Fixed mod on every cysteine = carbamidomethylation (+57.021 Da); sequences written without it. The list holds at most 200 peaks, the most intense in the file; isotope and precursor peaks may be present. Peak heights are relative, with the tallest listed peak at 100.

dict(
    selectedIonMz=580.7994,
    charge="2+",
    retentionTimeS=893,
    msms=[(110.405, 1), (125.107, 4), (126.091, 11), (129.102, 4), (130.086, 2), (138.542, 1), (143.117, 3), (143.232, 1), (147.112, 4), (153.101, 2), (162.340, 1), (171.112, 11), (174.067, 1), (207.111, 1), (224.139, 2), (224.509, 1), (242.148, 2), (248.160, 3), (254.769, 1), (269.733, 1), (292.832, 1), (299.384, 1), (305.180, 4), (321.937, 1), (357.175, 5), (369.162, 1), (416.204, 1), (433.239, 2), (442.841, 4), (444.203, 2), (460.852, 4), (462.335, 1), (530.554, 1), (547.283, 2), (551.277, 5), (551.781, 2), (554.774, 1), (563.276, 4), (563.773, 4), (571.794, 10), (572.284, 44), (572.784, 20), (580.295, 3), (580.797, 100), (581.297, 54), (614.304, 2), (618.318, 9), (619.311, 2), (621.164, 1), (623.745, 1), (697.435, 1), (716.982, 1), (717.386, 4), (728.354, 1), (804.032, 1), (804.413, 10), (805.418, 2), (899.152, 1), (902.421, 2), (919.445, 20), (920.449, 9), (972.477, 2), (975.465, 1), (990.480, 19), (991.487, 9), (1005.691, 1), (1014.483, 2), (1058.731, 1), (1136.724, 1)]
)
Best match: (ac)-KADSVANQGTK
Certainty: 0.99
PTMs: acetylation on the N-terminus; Chemical formula: C47H81N15O19; Calculated monoisotopic mass: 1159.5833 Da; Mass error: +0.8 ppm; Intensity explained: 82%; Bonds covered: 10 of 10; Precursor neutral mass: 1159.584 Da; Order not shown by the fragments: none
Identified fragments:
129.102,y1-H2O
130.086,y1-NH3
143.117,a1
147.112,y1
171.112,b1
224.139,b2-H2O
242.148,b2
248.160,y2
305.180,y3
357.175,b3
433.239,y4
444.203,b4
547.283,y5
571.794,precursor-H2O^2
572.284,precursor-NH3^2
572.784,precursor-NH3^2 M+1
580.797,precursor^2
581.297,precursor^2 M+1
618.318,y6
717.386,y7
728.354,b7
804.413,y8
805.418,y8 M+1
902.421,y9-NH3
919.445,y9
920.449,y9 M+1
972.477,y10-H2O
990.480,y10
991.487,y10 M+1
1014.483,b10

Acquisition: Species of origin: Homo sapiens. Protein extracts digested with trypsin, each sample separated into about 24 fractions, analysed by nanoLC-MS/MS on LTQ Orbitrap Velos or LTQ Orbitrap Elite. Proteolysis was carried out with trypsin. Acquired with HCD fragmentation.